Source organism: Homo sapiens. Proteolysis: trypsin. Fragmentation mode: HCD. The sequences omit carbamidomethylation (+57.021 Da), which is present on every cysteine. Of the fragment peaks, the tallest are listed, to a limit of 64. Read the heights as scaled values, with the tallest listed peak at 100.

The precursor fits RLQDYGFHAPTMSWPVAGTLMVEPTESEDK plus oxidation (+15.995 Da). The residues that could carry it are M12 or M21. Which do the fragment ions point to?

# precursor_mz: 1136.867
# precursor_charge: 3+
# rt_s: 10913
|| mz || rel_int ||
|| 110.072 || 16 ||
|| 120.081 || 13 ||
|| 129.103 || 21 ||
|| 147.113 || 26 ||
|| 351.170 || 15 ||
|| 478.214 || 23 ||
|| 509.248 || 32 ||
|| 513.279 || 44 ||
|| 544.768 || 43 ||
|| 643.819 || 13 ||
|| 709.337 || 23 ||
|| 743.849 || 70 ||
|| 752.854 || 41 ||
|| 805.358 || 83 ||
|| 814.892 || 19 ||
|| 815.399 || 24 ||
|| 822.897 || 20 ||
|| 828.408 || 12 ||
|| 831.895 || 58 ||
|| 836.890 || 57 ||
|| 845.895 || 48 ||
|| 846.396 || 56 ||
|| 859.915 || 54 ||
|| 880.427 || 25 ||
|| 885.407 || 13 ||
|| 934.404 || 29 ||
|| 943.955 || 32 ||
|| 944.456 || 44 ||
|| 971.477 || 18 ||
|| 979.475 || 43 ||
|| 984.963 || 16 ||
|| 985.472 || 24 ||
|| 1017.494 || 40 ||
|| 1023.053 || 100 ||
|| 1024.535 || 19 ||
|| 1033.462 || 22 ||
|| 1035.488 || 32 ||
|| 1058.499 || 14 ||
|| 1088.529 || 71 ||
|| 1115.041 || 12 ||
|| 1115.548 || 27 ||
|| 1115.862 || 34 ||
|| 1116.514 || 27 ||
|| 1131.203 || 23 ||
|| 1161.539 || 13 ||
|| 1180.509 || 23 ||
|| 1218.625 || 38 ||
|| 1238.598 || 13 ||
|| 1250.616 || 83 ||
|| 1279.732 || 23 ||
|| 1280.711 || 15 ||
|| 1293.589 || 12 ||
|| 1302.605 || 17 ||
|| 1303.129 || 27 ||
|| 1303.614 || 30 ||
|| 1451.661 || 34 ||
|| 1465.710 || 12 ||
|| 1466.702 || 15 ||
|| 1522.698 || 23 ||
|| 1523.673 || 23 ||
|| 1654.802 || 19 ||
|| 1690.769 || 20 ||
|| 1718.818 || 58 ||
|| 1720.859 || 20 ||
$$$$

The site is M21, that is, RLQDYGFHAPTMSWPVAGTLM(ox)VEPTESEDK. M21 fits b14++ at 845.895, y16++ at 859.915 and y16 at 1718.818; the alternative, M12, fails to.

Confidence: 99%
Ions assigned: immonium H = 110.072 | immonium F = 120.081 | y1-H2O = 129.103 | y1 = 147.113 | y4 = 478.214 | b8++ = 509.248 | b4 = 513.279 | b9++ = 544.768 | b11++ = 643.819 | b12++ = 709.337 | b13-H2O++ = 743.849 | b13++ = 752.854 | y7 = 805.358 | b14-H2O++ = 836.890 | b14++ = 845.895 | b14++ 13C = 846.396 | y16++ = 859.915 | b7 = 880.427 | b15-H2O++ = 885.407 | y8 = 934.404 | b16++ = 943.955 | b16++ 13C = 944.456 | b17++ = 979.475 | b8 = 1017.494 | y9 = 1033.462 | b19++ = 1058.499 | b9 = 1088.529 | b20++ = 1115.041 | b20++ 13C = 1115.548 | y10-CH4SO = 1116.514 | parent-NH3+++ = 1131.203 | y10 = 1180.509 | y11 = 1293.589 | y13 = 1451.661 | y14 = 1522.698 | b14 = 1690.769 | y16 = 1718.818